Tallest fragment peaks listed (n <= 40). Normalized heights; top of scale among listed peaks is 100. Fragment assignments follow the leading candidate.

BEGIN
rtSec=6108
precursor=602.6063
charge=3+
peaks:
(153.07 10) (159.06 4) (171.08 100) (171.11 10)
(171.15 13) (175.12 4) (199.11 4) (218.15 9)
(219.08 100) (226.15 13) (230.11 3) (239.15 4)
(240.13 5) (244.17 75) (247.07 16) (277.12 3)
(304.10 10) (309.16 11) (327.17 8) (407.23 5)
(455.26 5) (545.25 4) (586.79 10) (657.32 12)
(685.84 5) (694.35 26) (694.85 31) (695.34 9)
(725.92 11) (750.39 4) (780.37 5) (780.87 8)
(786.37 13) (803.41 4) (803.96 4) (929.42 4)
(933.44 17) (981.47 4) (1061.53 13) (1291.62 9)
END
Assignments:
- 171.11: int PT-CO
- 199.11: int PT
- 219.08: a2
- 226.15: y2-H2O
- 230.11: int TQ
- 244.17: y2
- 247.07: b2
- 277.12: int FE
- 304.10: b3
- 309.16: int PTQ-H2O
- 327.17: int PTQ
- 407.23: y3
- 455.26: int PTQK
- 586.79: y9-NH3 2+
- 657.32: y5
- 694.35: y11 2+
- 694.85: y11 2+ isotope
- 780.37: y13 2+
- 780.87: y13 2+ isotope
- 786.37: y6
- 933.44: y7
- 1061.53: y8
Candidate: DMGDPTQKFEYSYPK (prob. 0.99)
PTMs: none; Elemental formula: C81H116N18O27S; Calculated monoisotopic mass: 1804.7978 Da; Error: -0.4 ppm; Matched intensity: 66%; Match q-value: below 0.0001; Taxon: Pseudomonas aeruginosa

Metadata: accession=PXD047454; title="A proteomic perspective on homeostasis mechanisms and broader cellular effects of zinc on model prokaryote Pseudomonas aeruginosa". Sample: Pseudomonas aeruginosa PAO1. Proteomic study of how zinc availability affects Pseudomonas aeruginosa, comparing cultures grown in M9 minimal medium with or without 14.2 µM added Zn2+. Strain MPAO1 and a cntM knockout unable to make the zinc-complexing metabolite pseudopaline were used, with biological triplicates analysed by both DDA and DIA. Recorded for this sample: material: cells; medium: M9 minimal medium; time: 16 h (mid-log phase). Protease for the digest: trypsin. MS used: Q Exactive.